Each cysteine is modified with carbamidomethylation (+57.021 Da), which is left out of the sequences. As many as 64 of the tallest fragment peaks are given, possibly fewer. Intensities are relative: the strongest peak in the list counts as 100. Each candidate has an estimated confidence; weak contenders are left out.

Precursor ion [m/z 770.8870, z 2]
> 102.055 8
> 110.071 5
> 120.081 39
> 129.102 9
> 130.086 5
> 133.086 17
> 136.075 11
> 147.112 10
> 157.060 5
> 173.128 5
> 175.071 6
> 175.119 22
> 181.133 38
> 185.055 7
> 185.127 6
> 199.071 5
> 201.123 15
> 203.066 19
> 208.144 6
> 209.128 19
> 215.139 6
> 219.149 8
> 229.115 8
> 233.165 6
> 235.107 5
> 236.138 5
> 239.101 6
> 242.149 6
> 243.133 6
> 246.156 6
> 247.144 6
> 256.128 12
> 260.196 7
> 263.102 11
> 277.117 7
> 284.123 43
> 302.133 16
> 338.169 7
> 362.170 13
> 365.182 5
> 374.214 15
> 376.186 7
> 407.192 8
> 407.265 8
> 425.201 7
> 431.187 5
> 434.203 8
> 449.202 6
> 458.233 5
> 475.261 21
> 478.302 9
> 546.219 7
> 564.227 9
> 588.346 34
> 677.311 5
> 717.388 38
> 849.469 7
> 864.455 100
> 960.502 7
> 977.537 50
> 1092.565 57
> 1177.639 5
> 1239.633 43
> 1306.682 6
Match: N(deam)SVFDIFELTGAAR, 0.99
Molecular formula: C69H105N17O23
Error: +1.6 ppm
Intensity explained: 69%
Cleavages seen: 11 of 13
Protein: Thrombospondin-1 (THBS1, P07996)
Order taken from the database: N1-S2, G11-A12
Marked peaks:
> 102.055 8 [immonium E]
> 110.071 5 [?]
> 120.081 39 [immonium F]
> 129.102 9 [?]
> 130.086 5 [?]
> 133.086 17 [?]
> 136.075 11 [?]
> 147.112 10 [?]
> 157.060 5 [?]
> 173.128 5 [?]
> 175.071 6 [a2]
> 175.119 22 [y1]
> 181.133 38 [?]
> 185.055 7 [b2-H2O]
> 185.127 6 [?]
> 199.071 5 [?]
> 201.123 15 [?]
> 203.066 19 [b2]
> 208.144 6 [?]
> 209.128 19 [?]
> 215.139 6 [LT internal]
> 219.149 8 [VF-CO internal]
> 229.115 8 [?]
> 233.165 6 [?]
> 235.107 5 [FD-CO internal]
> 236.138 5 [?]
> 239.101 6 [?]
> 242.149 6 [?]
> 243.133 6 [EL internal]
> 246.156 6 [y2]
> 247.144 6 [VF internal]
> 256.128 12 [?]
> 260.196 7 [?]
> 263.102 11 [FD internal]
> 277.117 7 [FE internal]
> 284.123 43 [b3-H2O]
> 302.133 16 [b3]
> 338.169 7 [?]
> 362.170 13 [VFD internal]
> 365.182 5 [?]
> 374.214 15 [y4]
> 376.186 7 [FDI internal]
> 407.192 8 [?]
> 407.265 8 [?]
> 425.201 7 [?]
> 431.187 5 [b4-H2O]
> 434.203 8 [?]
> 449.202 6 [b4]
> 458.233 5 [y5-NH3]
> 475.261 21 [y5]
> 478.302 9 [?]
> 546.219 7 [b5-H2O]
> 564.227 9 [b5]
> 588.346 34 [y6]
> 677.311 5 [b6]
> 717.388 38 [y7]
> 849.469 7 [?]
> 864.455 100 [y8]
> 960.502 7 [?]
> 977.537 50 [y9]
> 1092.565 57 [y10]
> 1177.639 5 [?]
> 1239.633 43 [y11]
> 1306.682 6 [?]

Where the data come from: Taxonomy: Homo sapiens. Fragmentation mode: HCD.